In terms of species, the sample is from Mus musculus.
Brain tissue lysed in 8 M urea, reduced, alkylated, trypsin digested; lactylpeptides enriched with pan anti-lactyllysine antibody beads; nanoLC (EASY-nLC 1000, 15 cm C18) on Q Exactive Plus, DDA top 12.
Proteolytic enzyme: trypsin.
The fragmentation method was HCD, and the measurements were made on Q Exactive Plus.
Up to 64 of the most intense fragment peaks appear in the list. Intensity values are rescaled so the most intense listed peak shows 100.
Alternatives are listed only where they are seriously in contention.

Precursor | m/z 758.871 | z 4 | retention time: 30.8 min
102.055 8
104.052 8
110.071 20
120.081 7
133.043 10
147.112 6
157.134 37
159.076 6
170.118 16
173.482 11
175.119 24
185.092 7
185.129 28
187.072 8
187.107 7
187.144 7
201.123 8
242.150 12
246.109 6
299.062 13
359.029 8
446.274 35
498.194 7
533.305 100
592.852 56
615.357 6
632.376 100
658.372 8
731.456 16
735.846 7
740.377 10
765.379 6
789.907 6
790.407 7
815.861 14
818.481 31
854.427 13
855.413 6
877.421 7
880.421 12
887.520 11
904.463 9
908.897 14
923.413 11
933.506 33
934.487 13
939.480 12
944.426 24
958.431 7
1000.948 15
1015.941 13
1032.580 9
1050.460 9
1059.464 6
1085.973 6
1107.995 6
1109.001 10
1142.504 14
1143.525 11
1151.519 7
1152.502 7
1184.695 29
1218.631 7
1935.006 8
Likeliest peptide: LAGEC(+57.02)GGK(+86.04)NFHFVHSSADVDSVVSGTLR, 35% / other, 65%
Measured neutral mass: 3031.455 Da
Ion assignments:
- 533.305: y5
- 632.376: y6
- 157.134: a2
- 446.274: y4
- 933.506: y9
- 818.481: y8
- 185.129: b2
- 175.119: y1
- 110.071: immonium H
- 731.456: y7
- 1000.948: b18^2
- 1142.504: b21-H2O^2
- 242.150: b3
- 133.043: immonium C(cam)
- 1032.580: y10
- 187.072: int. GE
- 102.055: immonium E
- 1218.631: y12
- 1151.519: b21^2
- 120.081: immonium F
- 187.107: int. SV
- 615.357: y6-NH3
- 246.109: int. SSA
- 855.413: b15-H2O^2
- 159.076: int. SA
- 1107.995: b20^2
- 765.379: y15^2